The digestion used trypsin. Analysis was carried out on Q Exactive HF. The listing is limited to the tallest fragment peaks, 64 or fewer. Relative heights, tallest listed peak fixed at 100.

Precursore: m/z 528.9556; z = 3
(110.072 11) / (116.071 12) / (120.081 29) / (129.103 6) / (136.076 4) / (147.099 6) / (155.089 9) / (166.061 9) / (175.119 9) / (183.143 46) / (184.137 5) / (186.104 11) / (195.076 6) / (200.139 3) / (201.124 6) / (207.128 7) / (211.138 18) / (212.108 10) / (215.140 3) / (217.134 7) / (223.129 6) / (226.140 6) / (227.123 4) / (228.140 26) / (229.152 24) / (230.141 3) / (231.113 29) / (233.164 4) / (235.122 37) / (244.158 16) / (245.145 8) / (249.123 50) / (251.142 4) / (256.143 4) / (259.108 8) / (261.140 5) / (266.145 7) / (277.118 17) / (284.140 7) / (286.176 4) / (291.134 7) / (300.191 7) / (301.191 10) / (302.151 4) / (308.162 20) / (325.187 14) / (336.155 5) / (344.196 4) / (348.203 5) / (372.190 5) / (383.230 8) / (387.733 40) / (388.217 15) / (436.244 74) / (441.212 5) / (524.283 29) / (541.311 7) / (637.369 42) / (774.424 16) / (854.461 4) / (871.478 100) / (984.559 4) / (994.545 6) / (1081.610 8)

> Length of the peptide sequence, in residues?
It contains 13 residues.

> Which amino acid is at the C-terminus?
Arginine, i.e. R.

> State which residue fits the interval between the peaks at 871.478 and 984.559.
Peak-to-peak difference 113.081; matches leucine or isoleucine (L/I), residue mass 113.084.

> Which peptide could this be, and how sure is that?
EFINPLPHISYVR
Conf.: secure, 99%

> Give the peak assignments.
110.072: H immonium, 120.081: F immonium, 136.076: Y immonium, 175.119: y1, 201.124: int IS, 249.123: a2, 259.108: b2-H2O, 277.118: b2, 325.187: int INP, 348.203: int LPH, 372.190: b3-H2O, 436.244: y7++, 524.283: y4, 541.311: y9++, 637.369: y5, 774.424: y6, 871.478: y7, 984.559: y8, 1081.610: y9

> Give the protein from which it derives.
Probable malate:quinone oxidoreductase 2 (mqo2, P65424, Staphylococcus aureus), residues 108 to 120.

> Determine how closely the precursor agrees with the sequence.
Computed m/z 528.9559, giving -0.7 ppm error.

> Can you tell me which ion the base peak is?
m/z 871.478: y7, the last 7 residues (PHISYVR), charge 1+.